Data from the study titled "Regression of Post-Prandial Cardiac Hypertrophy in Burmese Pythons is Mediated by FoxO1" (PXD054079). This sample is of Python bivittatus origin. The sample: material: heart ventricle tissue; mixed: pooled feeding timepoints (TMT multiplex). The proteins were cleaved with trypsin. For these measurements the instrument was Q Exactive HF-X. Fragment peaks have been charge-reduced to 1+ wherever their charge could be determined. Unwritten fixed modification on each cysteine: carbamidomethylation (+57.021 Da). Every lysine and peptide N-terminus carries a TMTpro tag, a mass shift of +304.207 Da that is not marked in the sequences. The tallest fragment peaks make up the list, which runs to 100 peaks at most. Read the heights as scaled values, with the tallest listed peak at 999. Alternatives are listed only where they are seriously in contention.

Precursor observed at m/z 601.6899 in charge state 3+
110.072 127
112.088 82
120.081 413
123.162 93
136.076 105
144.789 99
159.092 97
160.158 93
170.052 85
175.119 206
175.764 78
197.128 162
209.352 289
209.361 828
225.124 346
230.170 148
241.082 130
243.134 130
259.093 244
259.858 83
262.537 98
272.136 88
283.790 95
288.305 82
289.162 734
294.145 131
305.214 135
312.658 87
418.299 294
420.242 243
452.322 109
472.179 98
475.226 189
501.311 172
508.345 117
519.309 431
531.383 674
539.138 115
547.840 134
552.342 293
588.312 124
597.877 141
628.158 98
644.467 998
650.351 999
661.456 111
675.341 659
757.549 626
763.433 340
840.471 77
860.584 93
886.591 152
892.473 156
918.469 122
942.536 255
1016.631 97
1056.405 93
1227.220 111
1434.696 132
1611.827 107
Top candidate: LLLLEELSLADNR
Certainty: 99%
Monoisotopic mass: 1802.0474 Da; Precursor error: +0.3 ppm; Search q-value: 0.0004; Protein: Mimecan (OGN, A0A9F2N9E9); Species: Python bivittatus; Precursor neutral mass: 1802.048 Da
Assignments:
| m/z | ion |
|---|---|
| 175.12 | y1 |
| 289.16 | y2 |
| 475.23 | y4 |
| 588.31 | y5 |
| 675.34 | y6 |
| 418.30 | b1 |
| 531.38 | b2 |
| 644.47 | b3 |
| 757.55 | b4 |
| 886.59 | b5 |
| 272.14 | y2-NH3 |
| 112.09 | imm(R-NH3) |
| 305.21 | intact tag |